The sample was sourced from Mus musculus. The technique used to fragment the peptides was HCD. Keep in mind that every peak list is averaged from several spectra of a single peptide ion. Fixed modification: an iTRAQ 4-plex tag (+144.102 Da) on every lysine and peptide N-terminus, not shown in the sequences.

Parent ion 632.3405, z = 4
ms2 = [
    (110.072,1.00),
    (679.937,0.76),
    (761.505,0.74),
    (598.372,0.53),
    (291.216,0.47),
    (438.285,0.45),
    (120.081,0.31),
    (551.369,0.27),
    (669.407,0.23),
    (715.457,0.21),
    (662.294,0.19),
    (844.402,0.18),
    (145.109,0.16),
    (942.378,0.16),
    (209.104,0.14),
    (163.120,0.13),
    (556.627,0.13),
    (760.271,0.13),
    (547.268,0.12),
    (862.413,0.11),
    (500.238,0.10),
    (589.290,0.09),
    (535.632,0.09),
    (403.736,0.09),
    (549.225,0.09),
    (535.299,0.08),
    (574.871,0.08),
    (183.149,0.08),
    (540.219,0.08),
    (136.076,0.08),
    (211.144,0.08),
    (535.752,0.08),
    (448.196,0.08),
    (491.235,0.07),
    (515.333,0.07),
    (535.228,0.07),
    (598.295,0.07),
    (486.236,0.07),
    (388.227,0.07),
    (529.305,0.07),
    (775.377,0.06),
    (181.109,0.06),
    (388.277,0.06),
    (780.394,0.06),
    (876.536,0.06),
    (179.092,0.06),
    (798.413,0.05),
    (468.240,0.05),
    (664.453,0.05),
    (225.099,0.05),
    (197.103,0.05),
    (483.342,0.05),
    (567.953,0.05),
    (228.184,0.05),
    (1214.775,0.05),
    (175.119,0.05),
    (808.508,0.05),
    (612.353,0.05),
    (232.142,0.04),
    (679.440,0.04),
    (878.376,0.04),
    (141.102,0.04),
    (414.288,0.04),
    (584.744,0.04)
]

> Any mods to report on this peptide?
Yes, oxidation on M2 and phosphorylation on S3.

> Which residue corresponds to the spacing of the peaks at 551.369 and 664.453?
The gap comes to 113.084. The residue that fits is leucine or isoleucine (L/I), residue mass 113.084.

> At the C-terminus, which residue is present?
Lysine, K.

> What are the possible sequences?
SM[Oxidation]S[Phospho]VDLSHAPLKDPLLFK
Conf.: 0.90
Lower-ranked matches: S[Phospho]M[Oxidation]SVDLSHAPLKDPLLFK - 0.05
Too few site-determining ions to place the modification firmly.

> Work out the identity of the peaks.
110.072,imm(H)
120.081,imm(F)
145.109,cleaved tag
181.109,internal HA-CO
183.149,internal PL-CO
197.103,internal SH-CO
209.104,internal HA
211.144,internal PL
225.099,internal SH
232.142,b1
291.216,y1
388.227,internal KD
438.285,y2
448.196,b3-H3PO4
483.342,internal PLK
500.238,b8-H3PO4++
535.752,b9-H3PO4++
540.219,b8-H2O++
547.268,b4-H3PO4
549.225,b8++
551.369,y3
574.871,y7++
584.744,b9++
589.290,b13+++
598.372,internal PLKD
662.294,b5-H3PO4
664.453,y4
679.937,y9++
715.457,y10++
760.271,b5
761.505,y5
775.377,b6-H3PO4
808.508,internal PLKDPL
862.413,b7-H3PO4
876.536,y6
942.378,b7-H2O